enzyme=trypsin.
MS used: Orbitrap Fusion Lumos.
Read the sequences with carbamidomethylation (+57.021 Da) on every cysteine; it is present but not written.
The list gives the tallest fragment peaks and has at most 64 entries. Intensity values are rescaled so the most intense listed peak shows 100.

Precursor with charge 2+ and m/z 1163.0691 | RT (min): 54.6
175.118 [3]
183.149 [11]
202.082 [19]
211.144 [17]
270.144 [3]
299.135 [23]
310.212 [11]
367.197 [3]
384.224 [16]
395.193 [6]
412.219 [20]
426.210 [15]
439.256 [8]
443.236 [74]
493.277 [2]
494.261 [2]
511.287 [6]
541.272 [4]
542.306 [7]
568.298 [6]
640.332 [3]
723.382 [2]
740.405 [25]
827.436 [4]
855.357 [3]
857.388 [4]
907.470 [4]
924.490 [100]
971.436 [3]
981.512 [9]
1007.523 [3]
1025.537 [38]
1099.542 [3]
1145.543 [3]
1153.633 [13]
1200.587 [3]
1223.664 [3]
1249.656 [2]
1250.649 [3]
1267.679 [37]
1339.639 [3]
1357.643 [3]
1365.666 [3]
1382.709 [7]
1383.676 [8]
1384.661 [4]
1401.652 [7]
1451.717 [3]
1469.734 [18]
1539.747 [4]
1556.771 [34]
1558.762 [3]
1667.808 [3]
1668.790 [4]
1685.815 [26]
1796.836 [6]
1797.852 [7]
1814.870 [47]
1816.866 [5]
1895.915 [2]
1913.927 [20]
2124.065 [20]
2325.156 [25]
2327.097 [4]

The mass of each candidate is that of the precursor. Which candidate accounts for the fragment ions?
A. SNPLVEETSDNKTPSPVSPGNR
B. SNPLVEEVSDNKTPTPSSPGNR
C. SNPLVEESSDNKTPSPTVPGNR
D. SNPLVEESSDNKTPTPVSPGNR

SNPLVEESSDNKTPSPTVPGNR, labeled C. The b and y ions that match come to 12 for A, 12 for B, 22 for C and 20 for D.

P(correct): 0.99
Peaks accounted for:
924.490  y9
443.236  y4
1814.870  y17
1025.537  y10
1267.679  y12
1556.771  y15
1685.815  y16
740.405  y7
299.135  b3
2124.065  y20
1913.927  y18
412.219  b4
202.082  b2
1469.734  y14
211.144  PL internal
384.224  a4
426.210  y4-NH3
1153.633  y11
183.149  PL-CO internal
310.212  PLV internal
439.256  PLVE internal
1401.652  b13
1382.709  y13
1797.852  y17-H2O 13C
542.306  y5
568.298  PLVEE internal
395.193  b4-NH3
511.287  b5
1796.836  y17-H2O
907.470  y9-NH3
1668.790  y16-NH3
1539.747  y15-NH3
827.436  y8
175.118  y1
640.332  b6
1667.808  y16-H2O
1250.649  y12-NH3
1365.666  y13-NH3
1451.717  y14-H2O
1007.523  y10-H2O
493.277  b5-H2O
723.382  y7-NH3
1895.915  y18-H2O
494.261  b5-NH3
1249.656  y12-H2O